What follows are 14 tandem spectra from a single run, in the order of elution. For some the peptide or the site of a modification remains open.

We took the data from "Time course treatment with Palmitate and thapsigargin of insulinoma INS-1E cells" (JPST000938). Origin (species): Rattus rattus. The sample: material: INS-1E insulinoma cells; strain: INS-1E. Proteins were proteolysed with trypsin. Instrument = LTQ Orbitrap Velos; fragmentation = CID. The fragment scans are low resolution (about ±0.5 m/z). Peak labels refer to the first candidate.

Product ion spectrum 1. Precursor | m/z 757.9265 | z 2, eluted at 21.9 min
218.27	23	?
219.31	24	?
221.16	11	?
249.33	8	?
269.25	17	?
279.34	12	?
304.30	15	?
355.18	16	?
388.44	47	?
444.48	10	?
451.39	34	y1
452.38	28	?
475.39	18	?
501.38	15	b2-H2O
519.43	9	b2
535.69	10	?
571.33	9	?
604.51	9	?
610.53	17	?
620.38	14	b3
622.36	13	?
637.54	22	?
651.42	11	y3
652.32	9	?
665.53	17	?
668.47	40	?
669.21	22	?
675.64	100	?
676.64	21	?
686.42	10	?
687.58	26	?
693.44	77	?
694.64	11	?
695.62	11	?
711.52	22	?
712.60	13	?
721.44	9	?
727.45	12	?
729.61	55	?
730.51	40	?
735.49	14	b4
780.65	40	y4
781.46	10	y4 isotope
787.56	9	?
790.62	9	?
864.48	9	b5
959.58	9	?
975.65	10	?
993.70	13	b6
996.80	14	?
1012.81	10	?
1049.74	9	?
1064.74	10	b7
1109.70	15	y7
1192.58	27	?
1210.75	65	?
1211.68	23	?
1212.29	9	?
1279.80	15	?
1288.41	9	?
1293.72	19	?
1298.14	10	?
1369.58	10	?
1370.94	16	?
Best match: [iTRAQ8plex]-TLTDEEAK[iTRAQ8plex], probability 90%
Bond coverage: 7 of 7

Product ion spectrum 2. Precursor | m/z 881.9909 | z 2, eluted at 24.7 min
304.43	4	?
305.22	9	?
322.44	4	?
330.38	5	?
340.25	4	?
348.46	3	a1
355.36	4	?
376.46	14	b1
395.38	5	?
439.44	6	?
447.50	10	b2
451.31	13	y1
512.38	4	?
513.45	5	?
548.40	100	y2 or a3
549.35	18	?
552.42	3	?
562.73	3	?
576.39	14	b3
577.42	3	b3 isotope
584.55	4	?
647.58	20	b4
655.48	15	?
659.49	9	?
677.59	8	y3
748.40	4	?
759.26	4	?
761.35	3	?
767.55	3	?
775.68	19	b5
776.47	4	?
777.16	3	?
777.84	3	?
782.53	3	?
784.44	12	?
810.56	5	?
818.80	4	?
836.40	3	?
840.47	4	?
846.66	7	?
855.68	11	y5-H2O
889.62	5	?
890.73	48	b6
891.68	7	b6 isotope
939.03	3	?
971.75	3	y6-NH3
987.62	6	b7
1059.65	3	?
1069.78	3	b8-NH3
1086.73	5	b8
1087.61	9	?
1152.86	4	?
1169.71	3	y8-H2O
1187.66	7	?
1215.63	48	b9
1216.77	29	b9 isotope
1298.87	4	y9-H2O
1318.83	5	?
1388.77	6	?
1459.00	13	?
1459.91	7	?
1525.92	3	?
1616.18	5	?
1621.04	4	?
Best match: [iTRAQ8plex]-AAEAQDPVEPK[iTRAQ8plex], probability 99%
Bond coverage: 10 of 10

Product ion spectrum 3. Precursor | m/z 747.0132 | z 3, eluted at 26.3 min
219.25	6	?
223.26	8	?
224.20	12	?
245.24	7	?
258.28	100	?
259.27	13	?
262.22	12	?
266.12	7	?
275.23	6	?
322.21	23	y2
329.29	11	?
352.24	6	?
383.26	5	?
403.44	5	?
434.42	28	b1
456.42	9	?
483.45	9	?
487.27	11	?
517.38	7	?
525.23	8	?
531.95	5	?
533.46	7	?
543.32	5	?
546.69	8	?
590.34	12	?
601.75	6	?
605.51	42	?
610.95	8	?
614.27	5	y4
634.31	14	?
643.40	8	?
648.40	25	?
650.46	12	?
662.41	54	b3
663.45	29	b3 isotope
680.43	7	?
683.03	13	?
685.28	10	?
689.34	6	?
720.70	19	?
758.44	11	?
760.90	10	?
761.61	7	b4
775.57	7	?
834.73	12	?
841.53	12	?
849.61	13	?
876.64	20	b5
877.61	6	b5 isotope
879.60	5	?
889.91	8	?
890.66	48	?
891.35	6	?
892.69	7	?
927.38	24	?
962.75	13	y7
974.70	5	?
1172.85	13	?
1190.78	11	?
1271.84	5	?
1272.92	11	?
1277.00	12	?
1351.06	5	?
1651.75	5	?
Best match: [iTRAQ8plex]-EIDVDRSGTM[Oxidation]NSYEM[Oxidation]R, probability 99%
Bond coverage: 7 of 15

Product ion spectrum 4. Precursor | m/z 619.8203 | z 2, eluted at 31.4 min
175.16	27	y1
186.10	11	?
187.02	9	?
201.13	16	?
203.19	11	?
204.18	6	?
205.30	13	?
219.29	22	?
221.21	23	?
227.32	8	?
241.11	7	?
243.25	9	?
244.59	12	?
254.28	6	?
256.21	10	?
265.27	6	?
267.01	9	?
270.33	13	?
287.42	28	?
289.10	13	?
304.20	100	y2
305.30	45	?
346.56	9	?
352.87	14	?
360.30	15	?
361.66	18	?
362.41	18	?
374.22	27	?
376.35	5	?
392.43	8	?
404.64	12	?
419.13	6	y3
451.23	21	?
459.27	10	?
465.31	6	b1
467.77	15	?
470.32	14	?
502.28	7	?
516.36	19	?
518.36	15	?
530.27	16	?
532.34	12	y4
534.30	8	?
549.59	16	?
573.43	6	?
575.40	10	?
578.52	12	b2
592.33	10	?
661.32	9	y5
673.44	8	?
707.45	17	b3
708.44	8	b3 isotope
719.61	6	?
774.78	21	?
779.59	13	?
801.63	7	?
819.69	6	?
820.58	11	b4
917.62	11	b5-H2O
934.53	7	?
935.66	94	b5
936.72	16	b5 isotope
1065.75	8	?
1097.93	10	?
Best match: [iTRAQ8plex]-C[Carbamidomethyl]IELDER, probability 99%
Bond coverage: 6 of 6

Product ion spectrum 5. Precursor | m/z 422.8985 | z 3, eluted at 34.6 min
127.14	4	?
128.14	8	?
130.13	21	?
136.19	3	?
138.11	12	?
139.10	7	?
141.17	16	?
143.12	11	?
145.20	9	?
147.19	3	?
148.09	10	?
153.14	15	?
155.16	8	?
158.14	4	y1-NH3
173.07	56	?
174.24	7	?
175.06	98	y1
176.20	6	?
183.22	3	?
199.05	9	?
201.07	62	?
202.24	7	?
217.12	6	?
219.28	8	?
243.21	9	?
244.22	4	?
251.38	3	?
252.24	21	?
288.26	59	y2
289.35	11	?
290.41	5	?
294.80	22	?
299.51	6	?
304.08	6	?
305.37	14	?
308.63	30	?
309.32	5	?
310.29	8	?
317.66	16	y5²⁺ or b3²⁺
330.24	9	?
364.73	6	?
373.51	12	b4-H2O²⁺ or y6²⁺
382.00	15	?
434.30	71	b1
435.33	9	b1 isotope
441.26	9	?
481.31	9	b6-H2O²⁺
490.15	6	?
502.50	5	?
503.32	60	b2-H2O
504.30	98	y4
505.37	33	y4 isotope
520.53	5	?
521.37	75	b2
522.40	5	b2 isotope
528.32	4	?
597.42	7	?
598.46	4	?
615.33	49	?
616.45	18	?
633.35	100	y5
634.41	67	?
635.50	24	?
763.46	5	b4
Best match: [iTRAQ8plex]-ESIESEIR, probability 99%
Bond coverage: 6 of 7

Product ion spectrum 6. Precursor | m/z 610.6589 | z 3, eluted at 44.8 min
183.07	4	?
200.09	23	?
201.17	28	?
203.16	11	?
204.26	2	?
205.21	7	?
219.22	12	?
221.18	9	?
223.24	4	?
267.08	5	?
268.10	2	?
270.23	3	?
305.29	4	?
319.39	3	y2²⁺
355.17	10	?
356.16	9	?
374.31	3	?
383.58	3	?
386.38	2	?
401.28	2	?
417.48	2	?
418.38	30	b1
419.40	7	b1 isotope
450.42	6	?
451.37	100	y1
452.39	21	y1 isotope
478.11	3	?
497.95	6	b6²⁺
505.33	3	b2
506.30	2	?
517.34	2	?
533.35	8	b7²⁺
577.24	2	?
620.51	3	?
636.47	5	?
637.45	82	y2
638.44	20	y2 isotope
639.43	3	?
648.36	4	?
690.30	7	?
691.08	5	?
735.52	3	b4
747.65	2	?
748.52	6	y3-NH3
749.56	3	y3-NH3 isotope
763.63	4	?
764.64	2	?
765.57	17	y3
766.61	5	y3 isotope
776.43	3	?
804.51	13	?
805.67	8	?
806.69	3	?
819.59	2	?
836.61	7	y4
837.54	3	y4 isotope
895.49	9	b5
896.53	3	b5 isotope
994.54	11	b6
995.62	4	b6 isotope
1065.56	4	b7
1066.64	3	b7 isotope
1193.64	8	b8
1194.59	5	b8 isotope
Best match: [iTRAQ8plex]-ISDDC[Carbamidomethyl]VAQWK[iTRAQ8plex], probability 99%
Bond coverage: 8 of 9

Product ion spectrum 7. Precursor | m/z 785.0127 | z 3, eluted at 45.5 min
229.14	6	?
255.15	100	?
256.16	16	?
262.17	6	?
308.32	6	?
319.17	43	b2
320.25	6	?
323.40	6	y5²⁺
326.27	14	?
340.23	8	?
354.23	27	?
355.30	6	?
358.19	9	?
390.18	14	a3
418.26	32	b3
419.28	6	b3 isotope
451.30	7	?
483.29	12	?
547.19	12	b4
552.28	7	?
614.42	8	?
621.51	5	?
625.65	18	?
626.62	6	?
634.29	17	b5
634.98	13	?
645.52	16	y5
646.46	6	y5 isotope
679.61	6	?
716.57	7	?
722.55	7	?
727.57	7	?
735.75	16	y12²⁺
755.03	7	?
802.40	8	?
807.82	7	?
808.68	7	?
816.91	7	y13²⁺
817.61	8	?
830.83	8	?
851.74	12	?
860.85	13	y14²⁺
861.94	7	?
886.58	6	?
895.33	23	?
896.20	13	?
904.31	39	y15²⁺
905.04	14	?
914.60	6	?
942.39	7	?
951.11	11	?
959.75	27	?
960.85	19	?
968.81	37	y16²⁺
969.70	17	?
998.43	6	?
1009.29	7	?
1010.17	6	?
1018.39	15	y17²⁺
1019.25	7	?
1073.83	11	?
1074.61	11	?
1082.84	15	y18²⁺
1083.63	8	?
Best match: [Acetyl]-M[Oxidation]EVESSYSDFISC[Carbamidomethyl]DRTGRR, probability 90%
Bond coverage: 8 of 18

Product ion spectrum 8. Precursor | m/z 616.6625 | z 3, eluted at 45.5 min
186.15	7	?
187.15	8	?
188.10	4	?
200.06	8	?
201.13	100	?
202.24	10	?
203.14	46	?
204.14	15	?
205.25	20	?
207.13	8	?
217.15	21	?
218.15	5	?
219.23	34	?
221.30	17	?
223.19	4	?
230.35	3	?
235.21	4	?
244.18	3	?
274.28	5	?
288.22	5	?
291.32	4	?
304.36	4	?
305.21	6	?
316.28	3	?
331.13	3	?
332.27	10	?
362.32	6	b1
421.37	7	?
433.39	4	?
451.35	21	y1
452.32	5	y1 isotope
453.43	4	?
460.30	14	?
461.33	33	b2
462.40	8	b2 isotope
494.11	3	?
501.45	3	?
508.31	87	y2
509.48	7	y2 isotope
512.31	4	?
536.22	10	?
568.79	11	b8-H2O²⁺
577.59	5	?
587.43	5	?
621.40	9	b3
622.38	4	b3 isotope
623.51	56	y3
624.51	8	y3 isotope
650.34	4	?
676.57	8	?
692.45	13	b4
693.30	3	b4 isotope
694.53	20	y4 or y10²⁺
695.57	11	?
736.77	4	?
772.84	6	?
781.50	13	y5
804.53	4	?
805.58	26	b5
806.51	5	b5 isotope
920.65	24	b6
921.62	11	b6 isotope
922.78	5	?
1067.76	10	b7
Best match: [iTRAQ8plex]-GVC[Carbamidomethyl]ALDFSADGK[iTRAQ8plex], probability 99%
Bond coverage: 10 of 11

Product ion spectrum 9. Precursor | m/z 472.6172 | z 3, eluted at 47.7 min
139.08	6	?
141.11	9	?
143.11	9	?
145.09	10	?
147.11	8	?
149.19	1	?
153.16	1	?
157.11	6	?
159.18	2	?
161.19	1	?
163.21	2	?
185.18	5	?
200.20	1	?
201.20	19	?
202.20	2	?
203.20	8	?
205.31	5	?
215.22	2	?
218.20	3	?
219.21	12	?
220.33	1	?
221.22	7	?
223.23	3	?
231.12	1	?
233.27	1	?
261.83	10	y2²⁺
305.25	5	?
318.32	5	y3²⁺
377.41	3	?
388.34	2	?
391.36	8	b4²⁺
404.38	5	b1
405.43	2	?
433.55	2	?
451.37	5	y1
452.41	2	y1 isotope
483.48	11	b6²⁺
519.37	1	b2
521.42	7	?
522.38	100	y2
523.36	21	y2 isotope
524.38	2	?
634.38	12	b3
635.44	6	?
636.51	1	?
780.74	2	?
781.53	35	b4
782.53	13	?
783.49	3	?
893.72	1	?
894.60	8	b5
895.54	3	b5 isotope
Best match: [iTRAQ8plex]-VDDFLAK[iTRAQ8plex], probability 99%
Bond coverage: 6 of 6

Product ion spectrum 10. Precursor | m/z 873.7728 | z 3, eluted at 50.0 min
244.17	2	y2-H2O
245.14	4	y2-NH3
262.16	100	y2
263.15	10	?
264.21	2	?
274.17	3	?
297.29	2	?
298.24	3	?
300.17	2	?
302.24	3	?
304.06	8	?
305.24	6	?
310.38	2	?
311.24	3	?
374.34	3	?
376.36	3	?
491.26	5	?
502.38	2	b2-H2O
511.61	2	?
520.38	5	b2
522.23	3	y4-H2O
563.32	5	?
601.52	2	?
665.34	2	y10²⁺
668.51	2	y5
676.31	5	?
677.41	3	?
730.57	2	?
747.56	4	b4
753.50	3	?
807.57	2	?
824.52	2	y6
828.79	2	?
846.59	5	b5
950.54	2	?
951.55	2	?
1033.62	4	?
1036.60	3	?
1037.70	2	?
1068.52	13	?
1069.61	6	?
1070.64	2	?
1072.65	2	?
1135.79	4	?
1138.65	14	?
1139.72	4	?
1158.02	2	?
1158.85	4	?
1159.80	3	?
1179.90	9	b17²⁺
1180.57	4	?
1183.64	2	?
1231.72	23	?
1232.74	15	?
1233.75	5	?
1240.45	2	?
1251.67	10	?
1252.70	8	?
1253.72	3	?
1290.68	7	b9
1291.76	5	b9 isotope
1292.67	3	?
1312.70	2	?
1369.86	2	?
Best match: [iTRAQ8plex]-SQVQVSLEDYINDRQYDSR, probability 75%

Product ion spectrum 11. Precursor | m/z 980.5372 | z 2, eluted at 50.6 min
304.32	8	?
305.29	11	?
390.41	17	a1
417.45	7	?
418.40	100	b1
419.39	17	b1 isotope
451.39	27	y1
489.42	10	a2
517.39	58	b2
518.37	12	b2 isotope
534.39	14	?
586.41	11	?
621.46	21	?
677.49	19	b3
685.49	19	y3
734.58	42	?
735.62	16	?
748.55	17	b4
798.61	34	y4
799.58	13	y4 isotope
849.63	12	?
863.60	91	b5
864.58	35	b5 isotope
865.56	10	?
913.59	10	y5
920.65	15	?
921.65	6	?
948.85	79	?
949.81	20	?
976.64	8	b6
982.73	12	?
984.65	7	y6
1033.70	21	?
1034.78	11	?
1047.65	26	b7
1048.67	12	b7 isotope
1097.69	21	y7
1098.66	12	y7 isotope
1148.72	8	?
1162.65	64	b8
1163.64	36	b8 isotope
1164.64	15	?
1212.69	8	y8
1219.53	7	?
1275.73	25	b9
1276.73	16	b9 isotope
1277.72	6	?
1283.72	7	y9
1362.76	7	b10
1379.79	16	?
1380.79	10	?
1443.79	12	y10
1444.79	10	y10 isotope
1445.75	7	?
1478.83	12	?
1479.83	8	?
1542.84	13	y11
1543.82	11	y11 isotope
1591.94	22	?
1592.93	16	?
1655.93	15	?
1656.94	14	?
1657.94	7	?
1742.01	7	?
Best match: [iTRAQ8plex]-LVC[Carbamidomethyl]ADIADISM[Oxidation]K[iTRAQ8plex], probability 99%
Bond coverage: 11 of 11

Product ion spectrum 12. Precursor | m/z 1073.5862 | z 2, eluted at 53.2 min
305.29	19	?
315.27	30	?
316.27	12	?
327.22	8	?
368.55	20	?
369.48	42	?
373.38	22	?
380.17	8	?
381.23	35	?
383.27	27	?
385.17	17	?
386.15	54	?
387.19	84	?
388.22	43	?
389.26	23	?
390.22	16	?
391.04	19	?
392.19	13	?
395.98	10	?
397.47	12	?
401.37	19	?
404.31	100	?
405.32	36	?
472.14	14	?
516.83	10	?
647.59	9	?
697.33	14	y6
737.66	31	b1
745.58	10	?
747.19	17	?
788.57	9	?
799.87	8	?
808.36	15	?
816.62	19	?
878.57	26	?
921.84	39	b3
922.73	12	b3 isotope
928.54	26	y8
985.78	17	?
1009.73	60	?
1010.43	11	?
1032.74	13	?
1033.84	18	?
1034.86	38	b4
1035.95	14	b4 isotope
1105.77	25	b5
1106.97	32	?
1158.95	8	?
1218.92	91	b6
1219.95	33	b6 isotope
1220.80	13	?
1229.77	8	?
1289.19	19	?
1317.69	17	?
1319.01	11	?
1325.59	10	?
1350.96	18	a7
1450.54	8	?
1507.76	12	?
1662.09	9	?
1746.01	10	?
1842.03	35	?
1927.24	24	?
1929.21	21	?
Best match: [iTRAQ8plex]-K[iTRAQ8plex]ALLAIC[Carbamidomethyl]AGDVEDY, probability 90%
Bond coverage: 6 of 13

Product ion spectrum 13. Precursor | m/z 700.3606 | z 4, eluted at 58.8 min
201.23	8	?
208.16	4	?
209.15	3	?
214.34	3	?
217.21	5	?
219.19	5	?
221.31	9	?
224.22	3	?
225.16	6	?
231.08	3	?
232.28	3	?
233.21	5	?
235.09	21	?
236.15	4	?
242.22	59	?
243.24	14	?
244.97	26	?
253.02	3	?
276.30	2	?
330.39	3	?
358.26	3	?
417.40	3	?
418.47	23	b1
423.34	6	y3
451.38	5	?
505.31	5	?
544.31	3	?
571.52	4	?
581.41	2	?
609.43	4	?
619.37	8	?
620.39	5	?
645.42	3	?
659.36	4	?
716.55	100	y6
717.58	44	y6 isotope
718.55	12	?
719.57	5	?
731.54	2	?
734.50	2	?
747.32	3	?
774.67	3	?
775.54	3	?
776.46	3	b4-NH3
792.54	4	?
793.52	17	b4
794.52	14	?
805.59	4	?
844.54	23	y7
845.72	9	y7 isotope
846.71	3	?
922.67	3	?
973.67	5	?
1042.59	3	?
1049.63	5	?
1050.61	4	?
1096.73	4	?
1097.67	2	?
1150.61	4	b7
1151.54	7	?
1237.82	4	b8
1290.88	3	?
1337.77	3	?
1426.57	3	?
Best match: [iTRAQ8plex]-LSC[Carbamidomethyl]QPM[Oxidation]LSVDDFQLQPPVTFR, probability 99%
Bond coverage: 7 of 20

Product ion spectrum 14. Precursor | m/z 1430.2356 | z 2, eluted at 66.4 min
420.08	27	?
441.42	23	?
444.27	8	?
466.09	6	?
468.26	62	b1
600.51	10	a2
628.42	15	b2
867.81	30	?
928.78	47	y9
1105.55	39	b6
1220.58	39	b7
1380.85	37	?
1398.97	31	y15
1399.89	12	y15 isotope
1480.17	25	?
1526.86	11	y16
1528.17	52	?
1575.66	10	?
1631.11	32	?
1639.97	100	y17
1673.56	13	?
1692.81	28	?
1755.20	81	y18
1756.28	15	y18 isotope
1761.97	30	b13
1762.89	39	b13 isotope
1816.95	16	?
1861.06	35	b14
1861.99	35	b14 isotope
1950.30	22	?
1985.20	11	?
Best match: [iTRAQ8plex]-YC[Carbamidomethyl]TFNDDIQGTAAVALSGLLAAQR, probability 90%
Bond coverage: 9 of 23